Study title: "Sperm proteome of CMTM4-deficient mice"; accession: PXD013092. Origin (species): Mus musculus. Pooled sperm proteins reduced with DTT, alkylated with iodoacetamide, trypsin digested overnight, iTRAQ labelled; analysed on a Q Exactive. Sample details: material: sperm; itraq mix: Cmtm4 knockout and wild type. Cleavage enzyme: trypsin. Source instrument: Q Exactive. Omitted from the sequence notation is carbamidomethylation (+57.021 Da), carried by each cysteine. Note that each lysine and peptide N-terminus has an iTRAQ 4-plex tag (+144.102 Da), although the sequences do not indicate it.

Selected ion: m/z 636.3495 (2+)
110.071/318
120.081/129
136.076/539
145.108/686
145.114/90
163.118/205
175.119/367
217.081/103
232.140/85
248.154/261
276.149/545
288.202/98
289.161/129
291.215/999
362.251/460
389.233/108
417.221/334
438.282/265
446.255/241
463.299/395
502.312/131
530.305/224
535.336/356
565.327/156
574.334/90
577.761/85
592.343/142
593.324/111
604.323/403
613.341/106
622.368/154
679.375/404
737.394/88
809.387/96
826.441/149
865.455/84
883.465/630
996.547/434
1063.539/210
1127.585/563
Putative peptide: MIGFSETAK, high, 99%
Calculated monoisotopic mass: 1270.6835 Da | Precursor mass error: +0.7 ppm | Intensity explained: 56% | Cleavages seen: 8 of 8 | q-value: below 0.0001 | From protein: Vesicle-fusing ATPase (Nsf, P46460) | Residues whose order the peaks leave open: none
Peak labels: 120.081 imm F, 145.108 whole tag, 217.081 internal-SE, 248.154 a1, 276.149 b1, 291.215 y1, 362.251 y2, 389.233 b2, 446.255 b3, 463.299 y3, 565.327 a4, 574.334 y4-H2O, 592.343 y4, 593.324 b4, 679.375 y5, 826.441 y6, 865.455 y7-H2O, 883.465 y7, 996.547 y8